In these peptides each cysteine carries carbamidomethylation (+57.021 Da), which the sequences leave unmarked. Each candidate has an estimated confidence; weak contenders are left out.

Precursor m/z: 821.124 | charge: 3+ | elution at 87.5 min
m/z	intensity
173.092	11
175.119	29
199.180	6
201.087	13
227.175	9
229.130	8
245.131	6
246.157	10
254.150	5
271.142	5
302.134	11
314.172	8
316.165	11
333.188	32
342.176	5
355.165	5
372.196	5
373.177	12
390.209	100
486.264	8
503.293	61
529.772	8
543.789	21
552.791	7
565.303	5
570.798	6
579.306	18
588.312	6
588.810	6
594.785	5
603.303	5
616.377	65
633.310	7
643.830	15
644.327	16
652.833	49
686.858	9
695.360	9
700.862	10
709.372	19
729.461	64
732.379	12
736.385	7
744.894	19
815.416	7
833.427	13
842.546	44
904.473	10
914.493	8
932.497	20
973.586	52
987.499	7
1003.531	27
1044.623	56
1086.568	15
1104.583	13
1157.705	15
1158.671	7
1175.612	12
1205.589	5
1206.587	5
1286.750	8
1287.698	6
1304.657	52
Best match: VGNAPHGVTVATAEIAMLLLLGSAR (99%)
Mods: none; Explained intensity: 90%; Bond coverage: 20 of 24; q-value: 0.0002; Observed mass: 2460.350 Da
Peaks accounted for: 390.209 is y4, 616.377 is y6, 729.461 is y7, 503.293 is y5, 1044.623 is y10, 1304.657 is b14, 973.586 is y9, 652.833 is b14^2, 842.546 is y8, 333.188 is y3, 175.119 is y1, 1003.531 is b11, 543.789 is b12-18^2, 932.497 is b10, 744.894 is b16^2, 709.372 is b15^2, 579.306 is b13-18^2, 644.327 is b14-18^2 13C, 1157.705 is y11, 1086.568 is b12-18, 643.830 is b14-18^2, 833.427 is b9, 1104.583 is b12, 201.087 is internal AE, 1175.612 is b13, 732.379 is b8, 302.134 is internal TAE, 316.165 is y3-17, 173.092 is internal AT, 246.157 is y2, 700.862 is b15-17^2, 227.175 is internal LL, 486.264 is y5-17, 1286.750 is y12, 229.130 is y2-17, 314.172 is internal AEI, 736.385 is b16-17^2, 815.416 is b9-18, 633.310 is b7, 552.791 is b12^2, 588.810 is b13^2 13C, 588.312 is b13^2, 199.180 is internal LL-28, 245.131 is internal ML, 372.196 is y4-18, 342.176 is b4, 271.142 is b3

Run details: Material from Hyphomicrobium sp. MC8b was analysed. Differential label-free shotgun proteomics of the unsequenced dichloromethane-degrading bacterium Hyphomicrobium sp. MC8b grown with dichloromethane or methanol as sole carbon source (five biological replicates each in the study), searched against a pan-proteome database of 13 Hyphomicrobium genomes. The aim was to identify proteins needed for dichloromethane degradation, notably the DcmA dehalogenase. Cell pellets lysed in LDS buffer with bead beating; short SDS-PAGE, single gel band in-gel trypsin digestion; nanoLC C18 90-min gradient on Q Exactive HF, Top20 data-dependent HCD, label-free quantification. The sample: strain: MC8b; material: cells; medium: mineral minimal medium; time: exponential phase; genome: PRJEB40967. Digestion of the proteins employed trypsin. Recorded on Q Exactive HF.